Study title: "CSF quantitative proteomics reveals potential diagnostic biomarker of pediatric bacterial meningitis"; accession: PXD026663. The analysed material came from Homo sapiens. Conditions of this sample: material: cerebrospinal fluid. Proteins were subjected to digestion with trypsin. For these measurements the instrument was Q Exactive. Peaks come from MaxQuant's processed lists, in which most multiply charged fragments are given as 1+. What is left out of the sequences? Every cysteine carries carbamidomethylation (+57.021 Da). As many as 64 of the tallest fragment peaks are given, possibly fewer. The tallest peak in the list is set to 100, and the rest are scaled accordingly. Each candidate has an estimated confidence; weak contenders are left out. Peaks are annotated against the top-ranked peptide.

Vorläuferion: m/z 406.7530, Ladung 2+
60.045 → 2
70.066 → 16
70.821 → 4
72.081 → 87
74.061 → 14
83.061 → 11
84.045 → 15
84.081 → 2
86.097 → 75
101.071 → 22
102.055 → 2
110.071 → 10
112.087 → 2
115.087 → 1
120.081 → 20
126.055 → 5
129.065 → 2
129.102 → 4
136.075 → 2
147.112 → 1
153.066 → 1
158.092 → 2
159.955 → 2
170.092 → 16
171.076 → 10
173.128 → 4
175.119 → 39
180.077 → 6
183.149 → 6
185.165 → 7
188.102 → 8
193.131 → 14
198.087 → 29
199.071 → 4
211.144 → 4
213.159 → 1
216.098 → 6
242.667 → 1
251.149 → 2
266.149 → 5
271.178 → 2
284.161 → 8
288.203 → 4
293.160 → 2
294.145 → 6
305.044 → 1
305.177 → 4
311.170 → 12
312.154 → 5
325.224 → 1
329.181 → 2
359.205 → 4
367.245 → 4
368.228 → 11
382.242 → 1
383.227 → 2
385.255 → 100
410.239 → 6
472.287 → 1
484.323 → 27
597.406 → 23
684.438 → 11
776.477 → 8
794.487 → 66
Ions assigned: y1 175.119, y2 288.203, y3 385.255, y4 484.323, y4^2 242.667, y5 597.406, y6 684.438, b2 216.098, b3 329.181, y1-NH3 158.092, y2-NH3 271.178, y3-H2O 367.245, y3-NH3 368.228, b2-H2O 198.087, b2-NH3 199.071, b3-H2O 311.170, b3-NH3 312.154, b4-H2O 410.239, a1 101.071, a2 188.102, int. PL-CO 183.149, int. LV-CO 185.165, int. PL 211.144, int. LV 213.159, imm. S 60.045, imm. P 70.066, imm. V 72.081, imm. Q-NH3 84.045, imm. L/I 86.097, imm. R-NH3 112.087
Match: QSLVPLR
Confidence: fairly high, 95%
Modifications: none; Molecular formula: C36H65N11O10; Bond coverage: 6 of 6; Residues whose order the peaks leave open: none